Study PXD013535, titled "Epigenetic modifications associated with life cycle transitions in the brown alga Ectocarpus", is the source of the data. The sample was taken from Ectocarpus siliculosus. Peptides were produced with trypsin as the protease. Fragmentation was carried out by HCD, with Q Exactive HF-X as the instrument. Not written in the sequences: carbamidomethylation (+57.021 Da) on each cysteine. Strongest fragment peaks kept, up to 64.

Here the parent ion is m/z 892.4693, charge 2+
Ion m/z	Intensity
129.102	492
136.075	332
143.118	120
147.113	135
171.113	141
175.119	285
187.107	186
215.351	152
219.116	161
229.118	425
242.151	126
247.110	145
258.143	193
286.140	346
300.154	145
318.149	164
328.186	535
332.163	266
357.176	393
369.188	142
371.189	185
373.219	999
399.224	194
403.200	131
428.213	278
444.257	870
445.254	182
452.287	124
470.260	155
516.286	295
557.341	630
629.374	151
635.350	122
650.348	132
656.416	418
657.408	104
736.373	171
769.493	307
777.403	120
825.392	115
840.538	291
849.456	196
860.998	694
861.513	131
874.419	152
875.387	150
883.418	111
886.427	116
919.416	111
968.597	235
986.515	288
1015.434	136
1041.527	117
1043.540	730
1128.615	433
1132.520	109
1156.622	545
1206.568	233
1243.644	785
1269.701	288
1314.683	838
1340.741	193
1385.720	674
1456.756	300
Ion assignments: 175.119 is y1, 373.219 is y3, 444.257 is y4, 557.341 is y5, 656.416 is y6, 769.493 is y7, 840.538 is y8, 968.597 is y9, 1128.615 is y10, 1243.644 is y11, 1314.683 is y12, 1385.720 is y13, 1456.756 is y14, 229.118 is b2, 328.186 is b3, 399.224 is b4, 470.260 is b5, 143.118 is int VA-28, 171.113 is int VA, 242.151 is int VAA, 286.140 is int DVA, 357.176 is int DVAA
Hits:
1. IDVAAADCQALVLAPTR, confident
PTMs: only the fixed ones | Elemental formula: C76H130N22O25S | Mass error: -3.2 ppm | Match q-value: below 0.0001 | From protein: RNA helicase (EIF4A, D7FQL1) | Position in protein: 93-109
Likely co-fragmented peptide: IAM(ox)LAILGHITAQNFR [z=2] - 332.163 is b3, 516.286 is b5, 736.373 is y6, 849.456 is y7, 986.515 is y8, 1043.540 is y9, 1156.622 is y10, 1269.701 is y11, 1340.741 is y12